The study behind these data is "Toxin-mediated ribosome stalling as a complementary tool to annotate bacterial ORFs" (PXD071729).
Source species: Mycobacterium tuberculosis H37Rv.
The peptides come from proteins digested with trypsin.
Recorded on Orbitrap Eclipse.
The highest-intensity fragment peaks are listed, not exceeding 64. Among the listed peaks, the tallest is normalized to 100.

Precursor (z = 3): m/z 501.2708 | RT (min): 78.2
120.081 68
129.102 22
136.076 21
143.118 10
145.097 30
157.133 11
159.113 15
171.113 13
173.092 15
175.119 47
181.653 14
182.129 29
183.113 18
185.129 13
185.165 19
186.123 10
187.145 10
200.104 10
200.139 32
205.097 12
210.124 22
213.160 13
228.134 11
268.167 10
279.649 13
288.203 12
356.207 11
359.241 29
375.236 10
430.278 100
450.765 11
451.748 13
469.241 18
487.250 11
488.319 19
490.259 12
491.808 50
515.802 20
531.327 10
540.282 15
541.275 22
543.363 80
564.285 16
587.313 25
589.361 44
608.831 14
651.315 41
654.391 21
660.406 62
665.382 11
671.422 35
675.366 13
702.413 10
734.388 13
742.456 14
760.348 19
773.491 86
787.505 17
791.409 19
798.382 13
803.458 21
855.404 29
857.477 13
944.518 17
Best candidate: TAGGSLASDAQLAALR
P(correct): 99%
Other possibilities: nothing close
Mods: none
Cleavages seen: 11 of 15
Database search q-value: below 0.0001
Order not fixed by the main ion series: T1-A2, G3-L6
Ions assigned: 430.28 (y(4)), 543.36 (y(5)), 175.12 (y(1)), 671.42 (y(6)), 145.10 (a(2)), 359.24 (y(3)), 654.39 (y(6)-NH3), 760.35 (b(9)), 469.24 (b(6)-H2O), 944.52 (y(9)), 540.28 (b(7)-H2O), 173.09 (b(2)), 742.46 (y(7)), 857.48 (y(8)), 288.20 (y(2)), 487.25 (b(6))
Probably co-isolated: QVIATLLSR, 2+, precursor 500.81. Ions: 228.13 (b(2)), 375.24 (y(3)), 488.32 (y(4)), 660.41 (y(6)), 773.49 (y(7))